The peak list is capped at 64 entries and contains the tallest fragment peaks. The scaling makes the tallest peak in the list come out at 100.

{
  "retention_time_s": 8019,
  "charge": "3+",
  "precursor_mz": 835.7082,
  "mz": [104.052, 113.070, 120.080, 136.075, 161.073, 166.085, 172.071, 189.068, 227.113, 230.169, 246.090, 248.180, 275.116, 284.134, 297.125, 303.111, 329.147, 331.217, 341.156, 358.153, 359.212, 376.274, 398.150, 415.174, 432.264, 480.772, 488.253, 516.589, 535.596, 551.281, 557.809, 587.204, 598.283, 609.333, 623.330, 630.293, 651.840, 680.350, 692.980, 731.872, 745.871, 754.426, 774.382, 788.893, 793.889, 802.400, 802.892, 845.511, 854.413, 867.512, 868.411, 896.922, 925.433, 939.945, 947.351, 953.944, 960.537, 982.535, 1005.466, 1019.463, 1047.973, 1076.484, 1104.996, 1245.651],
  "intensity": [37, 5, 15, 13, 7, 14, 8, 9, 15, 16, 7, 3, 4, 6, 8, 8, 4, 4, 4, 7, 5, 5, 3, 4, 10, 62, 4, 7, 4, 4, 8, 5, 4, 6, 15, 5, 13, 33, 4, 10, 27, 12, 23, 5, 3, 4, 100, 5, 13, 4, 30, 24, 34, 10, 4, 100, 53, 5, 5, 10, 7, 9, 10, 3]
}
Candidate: (tmt)-EEK(tmt)DPGMGGMGGMGGGMGGGMF, 0.99
Calculated mass: 2504.1032 Da | Mass error: -0.2 ppm | Explained intensity: 79% | Protein match: 60 kDa heat shock protein, mitochondrial (A0ABI7YC12) | Organism: Felis catus | Residues whose order the peaks leave open: P5-G6
Assigned peaks: [(166.085, "y1"), (297.125, "y2"), (359.212, "b1"), (488.253, "b2"), (845.511, "b3"), (960.537, "b4"), (480.772, "b4²⁺"), (557.809, "b6²⁺"), (1245.651, "b7"), (623.330, "b7²⁺"), (651.840, "b8²⁺"), (680.350, "b9²⁺"), (745.871, "b10²⁺"), (774.382, "b11²⁺"), (802.892, "b12²⁺"), (868.411, "b13²⁺"), (896.922, "b14²⁺"), (925.433, "b15²⁺"), (953.944, "b16²⁺"), (1019.463, "b17²⁺"), (1047.973, "b18²⁺"), (1076.484, "b19²⁺"), (1104.996, "b20²⁺"), (793.889, "b12-H2O²⁺"), (331.217, "a1"), (161.073, "int(GM-CO)"), (172.071, "int(GGG)"), (189.068, "int(GM)"), (246.090, "int(GMG)"), (303.111, "int(GMGG)"), (104.052, "immonium M"), (120.080, "immonium F"), (230.169, "tag ion")]

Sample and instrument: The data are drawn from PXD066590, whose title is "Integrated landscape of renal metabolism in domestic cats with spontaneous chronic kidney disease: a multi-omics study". Derived from Felis catus. Sample details: material: kidney cortex. Protease: trypsin. The spectra were recorded on Orbitrap Fusion Lumos.